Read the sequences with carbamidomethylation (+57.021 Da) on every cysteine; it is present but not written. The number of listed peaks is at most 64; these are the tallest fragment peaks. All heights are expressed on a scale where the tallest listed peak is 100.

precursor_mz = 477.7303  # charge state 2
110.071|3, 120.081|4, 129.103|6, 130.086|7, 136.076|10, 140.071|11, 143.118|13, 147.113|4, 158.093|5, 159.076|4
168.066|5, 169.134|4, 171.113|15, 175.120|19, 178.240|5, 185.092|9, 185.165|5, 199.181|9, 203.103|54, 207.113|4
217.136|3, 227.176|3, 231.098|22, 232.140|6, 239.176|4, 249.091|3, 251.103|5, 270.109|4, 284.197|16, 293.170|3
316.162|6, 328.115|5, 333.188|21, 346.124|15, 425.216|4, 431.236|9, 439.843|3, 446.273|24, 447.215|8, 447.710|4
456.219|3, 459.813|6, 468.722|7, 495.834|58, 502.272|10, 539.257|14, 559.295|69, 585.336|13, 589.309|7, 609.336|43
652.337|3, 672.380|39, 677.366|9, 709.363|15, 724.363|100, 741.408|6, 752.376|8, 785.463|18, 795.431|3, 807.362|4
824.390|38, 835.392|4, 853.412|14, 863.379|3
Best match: TEDYITGR
Chance of being right: 99%
Not ruled out: none in contention
Formula: C40H63N11O16; Theoretical neutral mass: 953.4454 Da; Precursor mass error: +0.7 ppm; Bonds covered: 7 of 7
Ions assigned:
  136.076 imm. Y
  158.093 y1-NH3
  159.076 internal TG
  175.120 y1
  203.103 a2
  231.098 b2
  232.140 y2
  316.162 y3-NH3
  328.115 b3-H2O
  333.188 y3
  346.124 b3
  446.273 y4
  468.722 precursor-H2O++
  609.336 y5
  724.363 y6
  835.392 y7-H2O
  853.412 y7
Looks chimeric with: AVILGAGGAAR, charge 2, m/z 478.29; its peaks: b2 171.113, b3 284.197, y5 431.236, y6 502.272, y7 559.295, y8 672.380, y9 785.463

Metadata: The sample was obtained from Moorella thermoacetica ATCC 39073. Proteolysis: trypsin. The instrument was Orbitrap Fusion Lumos, and the fragmentation method was HCD.